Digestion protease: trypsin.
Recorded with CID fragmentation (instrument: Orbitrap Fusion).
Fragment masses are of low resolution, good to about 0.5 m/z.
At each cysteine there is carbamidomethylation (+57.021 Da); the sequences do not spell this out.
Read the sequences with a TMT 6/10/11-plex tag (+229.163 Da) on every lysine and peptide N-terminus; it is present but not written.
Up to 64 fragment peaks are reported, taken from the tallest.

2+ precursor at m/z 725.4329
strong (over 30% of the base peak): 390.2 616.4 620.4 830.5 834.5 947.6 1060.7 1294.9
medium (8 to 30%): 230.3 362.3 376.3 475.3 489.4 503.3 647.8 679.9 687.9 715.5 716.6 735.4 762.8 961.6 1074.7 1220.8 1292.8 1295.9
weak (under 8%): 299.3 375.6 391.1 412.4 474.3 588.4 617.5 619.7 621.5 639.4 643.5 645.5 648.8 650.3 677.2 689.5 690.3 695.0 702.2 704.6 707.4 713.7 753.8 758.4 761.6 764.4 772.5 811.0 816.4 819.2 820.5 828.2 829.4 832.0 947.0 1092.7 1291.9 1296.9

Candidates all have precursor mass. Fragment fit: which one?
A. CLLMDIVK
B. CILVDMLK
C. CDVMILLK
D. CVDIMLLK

(B)

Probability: 99%
Explained peaks: a1 362.3, y1 376.3, b1 390.2, b1 isotope 391.1, a2 475.3, y2 489.4, b2 503.3, a3 588.4, b3 616.4, b3 isotope 617.5, y3 620.4, y3 isotope 621.5, b4 715.5, y4 735.4, b5 830.5, y5 834.5, y6 947.6, b6 961.6, y7 1060.7, b7 1074.7